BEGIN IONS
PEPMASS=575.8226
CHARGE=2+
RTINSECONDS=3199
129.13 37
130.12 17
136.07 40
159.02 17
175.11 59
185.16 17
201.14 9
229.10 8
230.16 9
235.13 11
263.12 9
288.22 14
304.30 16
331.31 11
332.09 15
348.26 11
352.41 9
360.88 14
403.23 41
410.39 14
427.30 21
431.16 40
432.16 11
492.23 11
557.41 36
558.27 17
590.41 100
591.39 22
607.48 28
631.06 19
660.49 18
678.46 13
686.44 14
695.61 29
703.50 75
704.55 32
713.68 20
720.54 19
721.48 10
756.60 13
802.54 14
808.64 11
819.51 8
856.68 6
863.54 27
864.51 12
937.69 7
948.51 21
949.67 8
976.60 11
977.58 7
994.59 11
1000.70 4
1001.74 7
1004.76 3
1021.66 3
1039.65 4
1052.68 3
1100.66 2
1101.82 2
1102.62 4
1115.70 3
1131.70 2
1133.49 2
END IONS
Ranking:
1. [Gln->pyro-Glu]-QGYVIYRIR: 0.99
PTMs: cyclisation to pyroglutamate on the N-terminus
Elemental formula: C54H83N15O13
Theoretical neutral mass: 1149.6295 Da
Intensity explained: 55%
Cleavages seen: 6 of 8
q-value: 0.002
Observed mass: 1149.631 Da
Stretches of unproven order: G2-Y3, Y6-R7
Fragment ions:
590.41,y4-NH3+
703.50,y5-NH3+
175.11,y1+
431.16,b4+
136.07,immonium Y
704.55,y5-NH3+ isotope
607.48,y4+
863.54,b7+
591.39,y4-NH3+ isotope
427.30,y3-NH3+
720.54,y5+
304.30,a3+ or y4++
332.09,b3+
802.54,y6-NH3+
410.39,y6++
288.22,y2+
360.88,y5++
864.51,b7+ isotope
976.60,b8+
432.16,b4+ isotope
721.48,y5+ isotope
819.51,y6+
977.58,b8+ isotope
1039.65,y8+
1021.66,y8-H2O+

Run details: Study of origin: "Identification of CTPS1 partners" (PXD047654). Organism(s): Homo sapiens. The study asks which proteins associate with the CTP synthetase CTPS1. GFP-tagged CTPS1 or GFP alone was stably expressed in CTPS1-knockout HEK293T cells and pulled down with anti-GFP beads for interactor identification by LC-MS/MS, with four independent samples per bait. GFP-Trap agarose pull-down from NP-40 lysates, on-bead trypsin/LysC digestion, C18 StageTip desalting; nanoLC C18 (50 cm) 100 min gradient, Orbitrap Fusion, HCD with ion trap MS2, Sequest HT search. The enzyme used for digestion was trypsin. The instrument was Orbitrap Fusion, and the fragmentation method was HCD. MS2 resolution: low (0.5 m/z tolerance).